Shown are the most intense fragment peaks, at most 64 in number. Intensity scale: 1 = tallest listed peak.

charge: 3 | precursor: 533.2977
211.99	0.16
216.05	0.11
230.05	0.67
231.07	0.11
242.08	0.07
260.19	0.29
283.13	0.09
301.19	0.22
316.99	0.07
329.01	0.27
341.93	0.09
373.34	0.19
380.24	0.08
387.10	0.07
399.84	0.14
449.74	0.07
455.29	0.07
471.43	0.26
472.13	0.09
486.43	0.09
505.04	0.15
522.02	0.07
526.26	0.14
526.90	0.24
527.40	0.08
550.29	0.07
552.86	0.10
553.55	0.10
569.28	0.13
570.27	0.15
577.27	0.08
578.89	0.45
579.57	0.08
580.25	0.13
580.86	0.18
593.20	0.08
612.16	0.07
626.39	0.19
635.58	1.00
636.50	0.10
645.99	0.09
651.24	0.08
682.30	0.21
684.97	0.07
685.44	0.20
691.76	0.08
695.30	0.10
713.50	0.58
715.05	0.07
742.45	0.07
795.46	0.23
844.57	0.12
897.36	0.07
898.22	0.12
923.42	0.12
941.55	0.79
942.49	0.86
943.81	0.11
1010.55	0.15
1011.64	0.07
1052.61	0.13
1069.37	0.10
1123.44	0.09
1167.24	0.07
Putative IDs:
1. DGGVLSQPDKDIILK, 99%
Modified residues: none
Formula: C70H120N18O24
Calculated monoisotopic mass: 1596.8723 Da
Precursor mass error: -0.6 ppm
Bonds covered: 9 of 14
Neutral mass: 1596.871 Da
Order taken from the database: D1-G2, S6-Q7, D9-D11, L14-K15
What each peak is: 211.99 -> b3-H2O, 230.05 -> b3, 242.08 -> y2-H2O, 260.19 -> y2, 301.19 -> y5++ or a4, 329.01 -> b4 or b7++, 373.34 -> y3, 471.43 -> y8++, 486.43 -> y4, 526.26 -> y9-H2O++, 578.89 -> y10++, 626.39 -> y11-H2O++, 635.58 -> y11++, 684.97 -> y12++, 713.50 -> y13++, 844.57 -> y7, 941.55 -> y8, 1052.61 -> y9-NH3

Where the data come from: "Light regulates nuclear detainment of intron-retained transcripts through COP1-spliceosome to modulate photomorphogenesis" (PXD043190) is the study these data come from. The sample was sourced from Arabidopsis thaliana. The sample: genotype: DCS5 overexpression (YFP tag); treatment: immunoprecipitation bait DCS5 (YFP tag). Proteolysis was carried out with trypsin. Run on Orbitrap Fusion, fragmented with HCD. Fragments were measured at unit resolution, so match them within 0.5 m/z.